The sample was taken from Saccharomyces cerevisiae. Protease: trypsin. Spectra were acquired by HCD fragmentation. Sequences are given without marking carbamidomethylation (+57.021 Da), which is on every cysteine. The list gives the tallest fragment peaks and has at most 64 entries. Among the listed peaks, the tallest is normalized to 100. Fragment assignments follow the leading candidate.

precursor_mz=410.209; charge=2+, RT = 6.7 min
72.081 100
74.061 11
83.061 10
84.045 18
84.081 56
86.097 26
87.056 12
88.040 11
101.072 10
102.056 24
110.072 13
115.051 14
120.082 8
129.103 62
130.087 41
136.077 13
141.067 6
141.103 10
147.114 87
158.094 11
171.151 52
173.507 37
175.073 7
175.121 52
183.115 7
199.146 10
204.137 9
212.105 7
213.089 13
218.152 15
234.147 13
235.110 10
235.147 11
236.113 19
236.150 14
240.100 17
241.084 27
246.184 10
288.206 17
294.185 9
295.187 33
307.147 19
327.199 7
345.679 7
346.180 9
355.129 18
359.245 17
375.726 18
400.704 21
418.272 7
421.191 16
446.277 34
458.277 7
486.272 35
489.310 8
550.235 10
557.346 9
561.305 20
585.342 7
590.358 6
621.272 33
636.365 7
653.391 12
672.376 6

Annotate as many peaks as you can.
72.08,imm(V)
84.05,imm(E-H2O)
84.08,imm(K-NH3)
87.06,imm(N)
102.06,imm(E)
129.10,y1-H2O
130.09,y1-NH3
147.11,y1
171.15,a2
199.15,b2
307.15,y2
421.19,y3
550.24,y4
621.27,y5

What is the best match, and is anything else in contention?
VVAENCK
Match confidence: very strong
Alternative assignments: none found

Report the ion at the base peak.
The peak at m/z 72.081 is imm(V): the immonium ion of valine.

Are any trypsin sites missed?
None.

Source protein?
Glycerol-3-phosphate dehydrogenase [NAD(+)] 1 (GPD1, Q00055), residues 52 to 58.

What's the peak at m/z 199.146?
Ion: b2. m/z: 199.146. Corresponds to the first 2 residues (VV), charge 1+.